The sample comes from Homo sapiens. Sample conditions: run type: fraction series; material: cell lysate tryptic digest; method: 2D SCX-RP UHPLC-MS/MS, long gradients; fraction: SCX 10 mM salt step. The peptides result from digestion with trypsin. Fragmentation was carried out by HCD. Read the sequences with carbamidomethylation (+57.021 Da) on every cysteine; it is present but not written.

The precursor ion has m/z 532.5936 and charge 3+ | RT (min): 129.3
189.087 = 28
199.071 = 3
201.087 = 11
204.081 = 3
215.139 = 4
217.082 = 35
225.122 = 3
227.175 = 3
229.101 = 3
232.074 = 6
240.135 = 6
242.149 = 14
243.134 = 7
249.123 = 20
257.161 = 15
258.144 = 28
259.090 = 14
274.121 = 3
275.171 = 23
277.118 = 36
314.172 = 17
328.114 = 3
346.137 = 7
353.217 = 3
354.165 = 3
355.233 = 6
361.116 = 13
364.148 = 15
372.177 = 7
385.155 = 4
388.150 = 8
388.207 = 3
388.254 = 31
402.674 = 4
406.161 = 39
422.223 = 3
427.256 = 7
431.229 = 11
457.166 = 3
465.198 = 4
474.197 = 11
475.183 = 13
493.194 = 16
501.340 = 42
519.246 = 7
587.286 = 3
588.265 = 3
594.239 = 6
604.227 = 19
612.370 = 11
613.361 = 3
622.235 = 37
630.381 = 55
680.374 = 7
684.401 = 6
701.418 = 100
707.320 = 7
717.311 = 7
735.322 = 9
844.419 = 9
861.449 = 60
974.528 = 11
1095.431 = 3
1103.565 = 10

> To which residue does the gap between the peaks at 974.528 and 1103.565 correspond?
The match is glutamate (E): gap 129.037, residue mass 129.043.

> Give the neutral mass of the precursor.
Applying (m/z − 1.00728) × 3 yields 1594.759 Da.

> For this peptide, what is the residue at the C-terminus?
K = lysine.

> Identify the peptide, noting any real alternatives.
  SQ(deam)FEELCAELLQK, near certain, 99%

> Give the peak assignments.
701.418 y6; 861.449 y7; 630.381 y5; 501.340 y4; 406.161 int(Q(deam)FE); 622.235 b5; 277.118 int(Q(deam)F); 217.082 b2; 388.254 y3; 189.087 a2; 258.144 y2-17; 275.171 y2; 249.123 int(Q(deam)F-28); 604.227 b5-18; 314.172 int(AEL); 493.194 b4; 257.161 y2-18; 364.148 b3; 242.149 int(LQ); 259.090 int(EE); 361.116 int(CAE); 475.183 b4-18; 612.370 y5-18; 201.087 int(AE); 431.229 y7(2+); 974.528 y8; 1103.565 y9; 735.322 b6; 844.419 y7-17; 388.150 int(Q(deam)FE-18); 519.246 int(FEEL); 243.134 int(EL); 372.177 int(EEL); 427.256 int(AELL); 707.320 a6; 346.137 b3-18; 717.311 b6-18; 684.401 y6-17; 232.074 int(CA); 355.233 int(LLQ); 594.239 a5; 465.198 a4; 215.139 int(EL-28); 613.361 y5-17; 274.121 int(LC); 227.175 int(LL); 1095.431 b9; 225.122 int(EL-18); 354.165 int(EEL-18); 204.081 int(CA-28); 422.223 y7-18(2+); 199.071 b2-18

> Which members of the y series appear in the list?
y2, y3, y4, y5, y6, y7, y8 and y9.

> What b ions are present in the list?
b2, b3, b4, b5, b6 and b9.

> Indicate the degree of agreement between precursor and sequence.
Calculated m/z 532.5922 implies an error of +2.6 ppm.